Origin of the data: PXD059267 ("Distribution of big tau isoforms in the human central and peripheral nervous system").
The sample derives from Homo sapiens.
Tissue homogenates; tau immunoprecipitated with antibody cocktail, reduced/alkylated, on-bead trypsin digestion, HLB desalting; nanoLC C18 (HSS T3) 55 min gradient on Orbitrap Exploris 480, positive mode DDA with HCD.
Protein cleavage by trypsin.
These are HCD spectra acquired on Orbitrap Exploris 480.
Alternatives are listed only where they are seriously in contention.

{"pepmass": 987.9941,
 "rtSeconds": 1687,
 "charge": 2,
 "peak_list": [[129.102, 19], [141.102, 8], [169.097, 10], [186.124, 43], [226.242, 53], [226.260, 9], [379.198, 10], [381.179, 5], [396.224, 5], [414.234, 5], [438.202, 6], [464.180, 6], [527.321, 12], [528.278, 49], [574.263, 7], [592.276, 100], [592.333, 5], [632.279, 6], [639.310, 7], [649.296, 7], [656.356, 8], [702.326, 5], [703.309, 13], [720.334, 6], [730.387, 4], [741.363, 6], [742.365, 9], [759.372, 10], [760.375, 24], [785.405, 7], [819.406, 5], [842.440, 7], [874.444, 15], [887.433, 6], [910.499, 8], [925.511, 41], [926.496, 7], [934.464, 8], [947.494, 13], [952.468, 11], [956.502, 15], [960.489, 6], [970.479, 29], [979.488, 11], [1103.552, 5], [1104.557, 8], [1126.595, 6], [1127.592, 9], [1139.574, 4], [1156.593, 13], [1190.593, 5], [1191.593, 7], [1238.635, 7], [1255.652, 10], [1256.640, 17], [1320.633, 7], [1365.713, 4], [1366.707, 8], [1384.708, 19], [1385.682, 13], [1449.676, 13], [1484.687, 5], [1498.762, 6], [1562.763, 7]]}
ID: EVK[Carbamidomethyl]LEESGGGLVQPGGSM[Oxidation]K (confidence 35%); else E[Carbamidomethyl]VKLEESGGGLVQPGGSM[Oxidation]K (confidence 25%); else [Carbamidomethyl]-EVKLEESGGGLVQPGGSM[Oxidation]K (confidence 10%); else something unlisted (confidence 30%)
Localization is not certain.
Precursor neutral mass: 1973.974 Da
Ions assigned (best match): {"129.102": "y(1)-H2O", "381.179": "y(3)", "396.224": "b(3)-H2O", "414.234": "b(3)", "438.202": "y(4)", "527.321": "b(4)", "528.278": "y(6)-CH4SO", "574.263": "y(6)-H2O", "592.276": "y(6)", "656.356": "b(5)", "702.326": "y(7)-H2O", "703.309": "y(7)-NH3", "720.334": "y(7)", "785.405": "b(6)", "819.406": "y(8)", "925.511": "y(10)-CH4SO", "979.488": "precursor-NH3++", "1103.552": "y(12)", "1139.574": "b(11)-NH3", "1156.593": "b(11)", "1190.593": "y(13)", "1191.593": "y(13) isotope", "1238.635": "b(12)-NH3", "1255.652": "b(12)", "1365.713": "b(13)-H2O"}